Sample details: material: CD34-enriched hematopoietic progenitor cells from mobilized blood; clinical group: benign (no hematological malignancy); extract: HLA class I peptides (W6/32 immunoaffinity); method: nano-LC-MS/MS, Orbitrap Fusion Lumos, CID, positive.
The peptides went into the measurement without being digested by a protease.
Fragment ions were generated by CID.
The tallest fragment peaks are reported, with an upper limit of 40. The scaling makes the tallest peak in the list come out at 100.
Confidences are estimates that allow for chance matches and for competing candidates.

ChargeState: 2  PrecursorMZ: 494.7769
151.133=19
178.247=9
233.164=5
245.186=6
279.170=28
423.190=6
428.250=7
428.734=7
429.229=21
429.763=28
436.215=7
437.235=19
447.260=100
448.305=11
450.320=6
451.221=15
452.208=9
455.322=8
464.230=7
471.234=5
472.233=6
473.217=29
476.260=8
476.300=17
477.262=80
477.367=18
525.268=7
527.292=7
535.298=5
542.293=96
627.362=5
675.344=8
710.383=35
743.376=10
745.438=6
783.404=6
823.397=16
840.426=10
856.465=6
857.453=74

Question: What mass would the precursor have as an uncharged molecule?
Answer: 987.539 Da, calculated as (m/z − 1.00728) × 2.

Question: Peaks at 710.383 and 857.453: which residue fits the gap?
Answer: The observed gap, 147.070, agrees with the residue mass of phenylalanine (F), 147.068.

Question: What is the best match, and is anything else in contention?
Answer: SLINNPAFI (99%)

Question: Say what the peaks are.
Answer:
mz,ion
279.170,y2
447.260,y4
675.344,y6
428.250,b4
542.293,b5
710.383,b7
857.453,b8
525.268,b5-NH3
840.426,b8-NH3

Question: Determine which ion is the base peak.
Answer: The ion y4 accounts for m/z 447.260: the last 4 residues (PAFI), charge 1+.

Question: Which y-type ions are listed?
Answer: y2, y4 and y6.

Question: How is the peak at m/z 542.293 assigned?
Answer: At m/z 542.293 the ion is b5, which denotes the first 5 residues (SLINN), charge 1+.

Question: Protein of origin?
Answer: Small glutamine-rich tetratricopeptide repeat-containing protein beta (SGTB, Q96EQ0), residues 217 to 225.